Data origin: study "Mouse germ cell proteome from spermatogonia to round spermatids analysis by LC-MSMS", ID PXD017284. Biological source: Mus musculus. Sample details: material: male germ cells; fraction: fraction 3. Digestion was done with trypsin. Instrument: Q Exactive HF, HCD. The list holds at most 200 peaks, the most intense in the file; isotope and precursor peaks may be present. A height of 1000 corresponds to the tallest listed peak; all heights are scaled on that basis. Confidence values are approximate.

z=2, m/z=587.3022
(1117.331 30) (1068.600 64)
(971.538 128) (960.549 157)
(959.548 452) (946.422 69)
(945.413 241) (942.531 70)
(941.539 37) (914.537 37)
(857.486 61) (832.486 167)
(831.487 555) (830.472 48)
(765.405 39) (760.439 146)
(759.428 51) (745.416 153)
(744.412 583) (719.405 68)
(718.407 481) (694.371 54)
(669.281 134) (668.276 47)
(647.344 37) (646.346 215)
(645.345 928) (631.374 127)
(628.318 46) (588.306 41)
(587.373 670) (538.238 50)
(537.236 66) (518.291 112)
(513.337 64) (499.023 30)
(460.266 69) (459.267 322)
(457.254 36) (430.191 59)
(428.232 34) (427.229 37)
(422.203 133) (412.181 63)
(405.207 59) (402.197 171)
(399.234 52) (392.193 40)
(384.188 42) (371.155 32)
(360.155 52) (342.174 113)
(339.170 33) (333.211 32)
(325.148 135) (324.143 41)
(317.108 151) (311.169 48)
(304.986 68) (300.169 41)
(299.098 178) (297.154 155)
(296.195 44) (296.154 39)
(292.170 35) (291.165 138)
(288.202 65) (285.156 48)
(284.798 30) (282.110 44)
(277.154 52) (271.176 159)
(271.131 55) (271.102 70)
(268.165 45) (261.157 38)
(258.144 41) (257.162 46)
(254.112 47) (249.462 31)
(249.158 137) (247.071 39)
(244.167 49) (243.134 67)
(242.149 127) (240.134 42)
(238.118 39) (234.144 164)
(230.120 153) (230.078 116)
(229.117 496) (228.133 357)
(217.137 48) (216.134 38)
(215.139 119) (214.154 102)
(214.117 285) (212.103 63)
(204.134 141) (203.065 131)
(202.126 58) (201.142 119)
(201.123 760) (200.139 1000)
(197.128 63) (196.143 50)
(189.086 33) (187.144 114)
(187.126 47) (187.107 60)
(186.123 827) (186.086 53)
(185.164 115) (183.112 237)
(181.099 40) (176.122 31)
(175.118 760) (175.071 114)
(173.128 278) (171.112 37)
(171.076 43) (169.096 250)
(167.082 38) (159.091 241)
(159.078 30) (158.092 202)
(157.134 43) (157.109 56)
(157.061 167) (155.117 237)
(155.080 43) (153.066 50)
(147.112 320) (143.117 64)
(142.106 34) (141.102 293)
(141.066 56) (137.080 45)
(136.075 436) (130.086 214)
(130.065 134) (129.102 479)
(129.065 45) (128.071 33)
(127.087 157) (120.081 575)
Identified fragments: y1 +R (175.118) | y2 +I (288.202) | y4 +GN (459.267) | y5 +W (645.345) | y6 +V (744.412) | y9 +GGL (971.538) | b2 +SN[+0.9840] (203.065) | b4 +GG (317.108) | b5 +L (430.191) | y1-H2O (157.109) | y1-NH3 (158.092) | y2-NH3 (271.176) | y5-NH3 (628.318) | b4-H2O (299.098) | b5-H2O (412.181) | a2 (175.071) | a5 (402.197) | int(GGL) (228.133) | int(N[+0.9840]GG) (230.078) | int(GNI) (285.156) | imm W (159.091) | y1+i (176.122) | y4+i (460.266) | y5+i (646.346) | y5+2i (647.344) | y6+i (745.416)
Rank 1: SN[+0.9840]GGLVWGNIR
Estimated probability: 0.98
Modified residues: deamidation on N2 | Backbone bonds with an ion: 7 of 10 | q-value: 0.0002 | Protein: Mis18-binding protein 1 (Mis18bp1, Q80WQ8) | Residues: 936-946 | Taxon: Mus musculus | Stretches of unproven order: S1-N2, G8-N9